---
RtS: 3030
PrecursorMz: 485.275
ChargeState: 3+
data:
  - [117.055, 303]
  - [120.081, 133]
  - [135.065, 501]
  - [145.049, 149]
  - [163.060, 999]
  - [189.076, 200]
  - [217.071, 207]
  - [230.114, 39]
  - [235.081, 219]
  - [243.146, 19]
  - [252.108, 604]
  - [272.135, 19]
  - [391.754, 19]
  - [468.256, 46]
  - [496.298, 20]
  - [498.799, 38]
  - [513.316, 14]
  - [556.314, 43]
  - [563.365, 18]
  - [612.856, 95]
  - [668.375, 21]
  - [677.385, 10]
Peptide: TQIDVDRIPLQR 0.90
Formula: C62H108N20O20; Cleavages seen: 5 of 11; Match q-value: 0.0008; Organism: Mus musculus; Neutral mass: 1452.803 Da
Matched peaks:
513.316,y4
391.754,y6^2 +RI
498.799,y8^2 +VD
556.314,y9^2 +D
612.856,y10^2 +I
230.114,b2 +TQ
668.375,y11-17^2

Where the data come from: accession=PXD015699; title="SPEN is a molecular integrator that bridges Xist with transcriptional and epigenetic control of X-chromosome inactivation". The sample was prepared from Mus musculus. Conditions of this sample: material: nuclear extract; extract: GFP-trap immunoprecipitate. Proteins were proteolysed with trypsin. Which instrument and fragmentation? Q Exactive HF-X and HCD.